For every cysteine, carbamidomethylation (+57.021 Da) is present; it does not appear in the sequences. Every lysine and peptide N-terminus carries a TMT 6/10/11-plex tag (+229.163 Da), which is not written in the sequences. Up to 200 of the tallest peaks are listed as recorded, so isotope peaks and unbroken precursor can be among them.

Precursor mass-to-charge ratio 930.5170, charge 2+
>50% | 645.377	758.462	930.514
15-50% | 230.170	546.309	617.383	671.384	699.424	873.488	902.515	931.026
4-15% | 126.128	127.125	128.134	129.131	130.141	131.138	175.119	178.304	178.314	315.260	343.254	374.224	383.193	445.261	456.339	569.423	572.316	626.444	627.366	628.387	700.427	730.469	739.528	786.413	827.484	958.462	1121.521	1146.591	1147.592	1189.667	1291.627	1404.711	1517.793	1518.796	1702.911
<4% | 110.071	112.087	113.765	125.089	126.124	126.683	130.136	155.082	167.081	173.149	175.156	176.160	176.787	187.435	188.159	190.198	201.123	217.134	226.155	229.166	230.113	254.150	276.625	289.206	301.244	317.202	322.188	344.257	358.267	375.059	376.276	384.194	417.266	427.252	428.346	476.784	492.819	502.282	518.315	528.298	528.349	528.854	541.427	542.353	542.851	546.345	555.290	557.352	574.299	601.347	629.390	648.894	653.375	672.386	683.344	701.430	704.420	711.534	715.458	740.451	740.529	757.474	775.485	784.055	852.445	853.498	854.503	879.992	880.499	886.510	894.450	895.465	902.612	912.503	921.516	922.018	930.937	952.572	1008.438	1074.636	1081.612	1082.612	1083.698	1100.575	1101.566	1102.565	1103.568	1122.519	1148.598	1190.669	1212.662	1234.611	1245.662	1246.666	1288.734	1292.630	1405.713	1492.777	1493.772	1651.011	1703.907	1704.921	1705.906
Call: IIIGLYGDDVPAGTAR - 0.90
Formula: C81[13C]4H139N20[15N]O25
Theoretical neutral mass: 1859.0356 Da
Matched intensity: 30%
Bond coverage: 10 of 15
Residues the ladder does not order: G7-D8, P11-A15
Identified fragments:
175.119,y1
572.316,y6
671.384,y7
786.413,y8
958.462,y10
1121.521,y11
1234.611,y12
1291.627,y13
1404.711,y14
1517.793,y15
343.254,b1
456.339,b2
569.423,b3
626.444,b4
739.528,b5
1074.636,b8
1189.667,b9
1288.734,b10
555.290,y6-17
653.375,y7-18
315.260,a1
428.346,a2
541.427,a3
711.534,a5
921.516,precursor-18^2
230.113,internal AGT
383.193,internal DVPA
112.087,immonium R-17
230.170,whole tag
126.124,reporter ion
126.128,reporter ion
127.125,reporter ion
128.134,reporter ion
129.131,reporter ion
130.136,reporter ion
130.141,reporter ion
131.138,reporter ion
344.257,b1 isotope
384.194,internal DVPA isotope
672.386,y7 isotope
740.529,b5 isotope
922.018,precursor-18^2 isotope
1122.519,y11 isotope
1190.669,b9 isotope
1292.630,y13 isotope
1405.713,y14 isotope
1518.796,y15 isotope

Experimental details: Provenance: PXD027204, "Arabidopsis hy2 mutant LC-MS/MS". organism=Arabidopsis thaliana. Seedlings lysed in urea/SDS buffer, FASP digestion, TMT6 labelling, offline pre-fractionation on Ultimate 3000, nano-LC-MS/MS on Orbitrap Fusion Lumos with EASY-nLC; Proteome Discoverer 2.1 and Scaffold Q+. The sample: strain: Col-4; material: seedlings; genotype: wild type; medium: half-strength Murashige and Skoog, 1% sucrose, agar; fraction: 5. Protein digestion was performed with trypsin. The mass spectrometer used was Orbitrap Fusion Lumos, with HCD as the fragmentation method.